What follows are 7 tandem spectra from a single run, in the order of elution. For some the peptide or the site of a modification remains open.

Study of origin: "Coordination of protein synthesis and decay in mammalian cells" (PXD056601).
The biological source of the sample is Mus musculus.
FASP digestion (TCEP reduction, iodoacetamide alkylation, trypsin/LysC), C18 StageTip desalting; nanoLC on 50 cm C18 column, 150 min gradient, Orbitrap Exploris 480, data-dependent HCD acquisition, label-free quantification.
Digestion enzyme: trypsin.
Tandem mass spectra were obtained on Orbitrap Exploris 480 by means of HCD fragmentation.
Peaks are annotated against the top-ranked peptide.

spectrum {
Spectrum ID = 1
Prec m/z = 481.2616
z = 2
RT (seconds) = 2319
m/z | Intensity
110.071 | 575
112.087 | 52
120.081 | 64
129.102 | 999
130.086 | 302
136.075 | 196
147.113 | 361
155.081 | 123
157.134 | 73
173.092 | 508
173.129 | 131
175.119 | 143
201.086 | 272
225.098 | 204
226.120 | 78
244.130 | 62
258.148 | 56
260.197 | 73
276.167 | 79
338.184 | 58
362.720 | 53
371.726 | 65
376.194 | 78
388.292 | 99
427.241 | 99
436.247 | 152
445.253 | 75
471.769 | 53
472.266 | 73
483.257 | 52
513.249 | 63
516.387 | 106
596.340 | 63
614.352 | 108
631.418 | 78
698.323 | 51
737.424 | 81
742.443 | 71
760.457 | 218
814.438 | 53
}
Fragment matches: {"147.113": "y1", "737.424": "y6", "225.098": "b2", "338.184": "b3", "129.102": "y1-H2O", "130.086": "y1-NH3", "110.071": "imm(H)", "120.081": "imm(F)"}
Assignment: SHLSDFKK, probability 55% / AERQSELK isolated at M+1, probability 10%

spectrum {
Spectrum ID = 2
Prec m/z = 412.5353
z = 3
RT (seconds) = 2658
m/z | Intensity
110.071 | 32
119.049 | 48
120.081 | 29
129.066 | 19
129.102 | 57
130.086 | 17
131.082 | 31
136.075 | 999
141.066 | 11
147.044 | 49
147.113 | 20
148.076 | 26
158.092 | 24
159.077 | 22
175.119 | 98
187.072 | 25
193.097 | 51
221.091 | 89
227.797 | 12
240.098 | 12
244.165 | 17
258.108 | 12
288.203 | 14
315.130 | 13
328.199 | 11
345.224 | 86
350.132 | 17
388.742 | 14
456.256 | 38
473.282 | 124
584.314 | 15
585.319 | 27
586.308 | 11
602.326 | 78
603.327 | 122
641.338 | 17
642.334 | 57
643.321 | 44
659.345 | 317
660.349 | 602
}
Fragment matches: {"147.113": "y1", "159.077": "b2", "586.308": "b6", "129.102": "y1-H2O", "130.086": "y1-NH3", "141.066": "b2-H2O", "131.082": "a2"}
Assignment: SAGELKEMQDK, probability 70%
Likely co-fragmented peptide: YGEQGLR (2+), giving y1 175.119, b2 221.091, y2 288.203, y3 345.224, b3 350.132, y4 473.282, y5 602.326, y6 659.345

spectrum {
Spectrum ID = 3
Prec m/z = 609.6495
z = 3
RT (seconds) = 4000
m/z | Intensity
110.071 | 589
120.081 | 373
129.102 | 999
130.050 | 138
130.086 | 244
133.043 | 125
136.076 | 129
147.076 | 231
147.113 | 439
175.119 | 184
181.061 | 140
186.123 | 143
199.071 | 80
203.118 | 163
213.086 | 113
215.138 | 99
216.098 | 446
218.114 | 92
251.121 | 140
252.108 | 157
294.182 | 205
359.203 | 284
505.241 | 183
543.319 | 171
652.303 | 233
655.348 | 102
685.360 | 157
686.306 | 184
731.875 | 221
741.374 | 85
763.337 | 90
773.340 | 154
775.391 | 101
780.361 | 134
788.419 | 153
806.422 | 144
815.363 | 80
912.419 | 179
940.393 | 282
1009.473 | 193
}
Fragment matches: {"147.113": "y1", "294.182": "y2", "655.348": "y5", "685.360": "y11^2", "806.422": "y13^2", "216.098": "b2", "129.102": "y1-H2O", "130.086": "y1-NH3", "741.374": "y12-NH3^2", "199.071": "b2-NH3", "120.081": "imm(F)"}
Assignment: SQLESKENQKFDVFK, probability 90%
Explained intensity: 39% | Residues whose order the peaks leave open: S1-Q2, L3-E4, S5-K10, F11-V13

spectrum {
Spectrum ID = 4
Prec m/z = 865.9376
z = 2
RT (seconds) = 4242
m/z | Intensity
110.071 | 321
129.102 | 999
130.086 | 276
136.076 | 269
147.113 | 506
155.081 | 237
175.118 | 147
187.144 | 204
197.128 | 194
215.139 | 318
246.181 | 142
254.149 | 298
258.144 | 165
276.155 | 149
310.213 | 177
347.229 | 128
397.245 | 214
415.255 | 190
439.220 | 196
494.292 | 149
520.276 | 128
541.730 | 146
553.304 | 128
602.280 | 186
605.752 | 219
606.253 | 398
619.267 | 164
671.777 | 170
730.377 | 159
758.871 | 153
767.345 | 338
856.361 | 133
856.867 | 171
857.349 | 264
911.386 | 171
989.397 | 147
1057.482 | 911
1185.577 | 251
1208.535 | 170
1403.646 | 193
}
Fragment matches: {"147.113": "y1", "276.155": "y2", "439.220": "y3", "602.280": "y4", "730.377": "y5", "1057.482": "y8", "1185.577": "y9", "1403.646": "y11", "758.871": "y12^2", "215.139": "b2", "415.255": "b4", "129.102": "y1-H2O", "130.086": "y1-NH3", "258.144": "y2-H2O", "197.128": "b2-H2O", "310.213": "b3-H2O", "397.245": "b4-H2O", "187.144": "a2", "136.076": "imm(Y)"}
Assignment: LTLSMKPDDKYYEK, probability 99%
Explained intensity: 58% | Residues whose order the peaks leave open: L1-T2, P7-D9

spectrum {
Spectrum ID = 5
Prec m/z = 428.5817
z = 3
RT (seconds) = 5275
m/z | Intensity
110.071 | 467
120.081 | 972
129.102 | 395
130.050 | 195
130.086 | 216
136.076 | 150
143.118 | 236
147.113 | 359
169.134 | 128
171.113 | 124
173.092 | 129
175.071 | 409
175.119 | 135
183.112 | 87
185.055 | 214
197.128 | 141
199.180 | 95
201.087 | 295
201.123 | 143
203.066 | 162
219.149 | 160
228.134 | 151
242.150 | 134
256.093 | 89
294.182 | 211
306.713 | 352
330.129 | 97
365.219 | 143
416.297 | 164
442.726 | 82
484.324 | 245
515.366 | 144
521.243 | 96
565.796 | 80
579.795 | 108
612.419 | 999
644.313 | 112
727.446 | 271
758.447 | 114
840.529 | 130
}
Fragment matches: {"147.113": "y1", "416.297": "y3", "515.366": "y4", "612.419": "y5", "306.713": "y5^2", "727.446": "y6", "840.529": "y7", "203.066": "b2", "129.102": "y1-H2O", "130.086": "y1-NH3", "185.055": "b2-H2O", "256.093": "b3-H2O", "175.071": "a2", "242.150": "int AGL"}
Assignment: DSAGLLDPVLRK, probability 99%
Explained intensity: 45% | Residues whose order the peaks leave open: D1-S2, A3-L5, L10-R11

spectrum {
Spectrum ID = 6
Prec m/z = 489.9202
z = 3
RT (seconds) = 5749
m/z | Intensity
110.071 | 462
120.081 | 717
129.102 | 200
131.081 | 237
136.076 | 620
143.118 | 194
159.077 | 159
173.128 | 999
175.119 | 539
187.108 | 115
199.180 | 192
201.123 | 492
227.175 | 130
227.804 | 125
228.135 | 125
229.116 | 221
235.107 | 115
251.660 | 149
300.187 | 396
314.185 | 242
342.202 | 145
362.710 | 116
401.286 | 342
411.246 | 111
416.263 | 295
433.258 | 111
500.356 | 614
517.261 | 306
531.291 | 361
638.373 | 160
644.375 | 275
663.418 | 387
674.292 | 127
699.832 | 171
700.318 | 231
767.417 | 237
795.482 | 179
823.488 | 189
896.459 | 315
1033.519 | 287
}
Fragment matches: {"175.119": "y1", "401.286": "y3", "500.356": "y4", "663.418": "y5", "674.292": "b6", "136.076": "imm(Y)"}
Assignment: KNDMANMYVLLR, probability 90%
Explained intensity: 23% | Residues whose order the peaks leave open: K1-N6
Likely co-fragmented peptide: SLVSAVSFMHEEAGVVHR (4+), giving b2 201.123, y3 411.246, y6 638.373, y7 767.417, y8 896.459, y9 1033.519

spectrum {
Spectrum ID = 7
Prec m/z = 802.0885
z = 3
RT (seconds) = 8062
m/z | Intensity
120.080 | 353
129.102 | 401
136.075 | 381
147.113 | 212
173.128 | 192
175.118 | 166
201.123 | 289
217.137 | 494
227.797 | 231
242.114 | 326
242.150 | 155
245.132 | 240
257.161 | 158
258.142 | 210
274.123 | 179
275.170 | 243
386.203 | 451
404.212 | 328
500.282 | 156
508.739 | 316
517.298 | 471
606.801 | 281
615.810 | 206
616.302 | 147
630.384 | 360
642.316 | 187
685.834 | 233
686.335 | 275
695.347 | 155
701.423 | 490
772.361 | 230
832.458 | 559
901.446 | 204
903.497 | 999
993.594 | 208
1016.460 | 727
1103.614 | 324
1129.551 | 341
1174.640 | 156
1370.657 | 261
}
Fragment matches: {"147.113": "y1", "275.170": "y2", "404.212": "y3", "517.298": "y4", "630.384": "y5", "701.423": "y6", "832.458": "y7", "903.497": "y8", "1103.614": "y10", "1174.640": "y11", "245.132": "b2", "901.446": "b8", "1016.460": "b9", "508.739": "b9^2", "1129.551": "b10", "615.810": "b11^2", "129.102": "y1-H2O", "257.161": "y2-H2O", "258.142": "y2-NH3", "386.203": "y3-H2O", "500.282": "y9-NH3^2", "606.801": "b11-H2O^2", "642.316": "b12-H2O^2", "1370.657": "b13-H2O", "685.834": "b13-H2O^2", "686.335": "b13-NH3^2", "217.137": "a2", "173.128": "int SI-CO", "201.123": "int SI", "274.123": "int AMA"}
Assignment: MLNDKGLEDITASIAMAIIEQK, probability 99%
Explained intensity: 81% | Residues whose order the peaks leave open: M1-L2, N3-E8, S13-I14